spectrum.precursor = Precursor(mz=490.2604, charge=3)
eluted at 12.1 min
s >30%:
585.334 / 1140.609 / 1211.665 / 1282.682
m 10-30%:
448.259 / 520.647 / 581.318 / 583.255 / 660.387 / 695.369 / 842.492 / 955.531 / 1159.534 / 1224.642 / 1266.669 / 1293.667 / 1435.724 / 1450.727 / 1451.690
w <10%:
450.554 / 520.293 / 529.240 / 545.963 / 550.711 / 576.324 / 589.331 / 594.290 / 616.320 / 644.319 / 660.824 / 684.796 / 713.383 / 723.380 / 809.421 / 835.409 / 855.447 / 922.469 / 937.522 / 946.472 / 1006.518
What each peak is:
ion	m/z
y5	585.334
y8 +NKQ	955.531
y10 +GQ	1140.609
y12 +AA	1282.682
y8-H2O	937.522
What it could be:
1. WAAGQNKQHSITK | firm, 99%
Elemental formula: C64H101N21O19
Calculated mass: 1467.7583 Da
Backbone bonds with an ion: 4 of 12
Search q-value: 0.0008
Taxon: Homo sapiens
Neutral mass: 1467.759 Da

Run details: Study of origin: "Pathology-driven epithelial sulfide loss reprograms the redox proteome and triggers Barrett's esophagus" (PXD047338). The biological source of the sample is Homo sapiens. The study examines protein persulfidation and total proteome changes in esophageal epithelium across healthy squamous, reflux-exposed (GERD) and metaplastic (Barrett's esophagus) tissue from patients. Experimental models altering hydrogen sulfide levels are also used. Experimental condition: material: esophageal biopsy. Protease used: trypsin. The experiment used timsTOF Pro 2 as its mass spectrometer.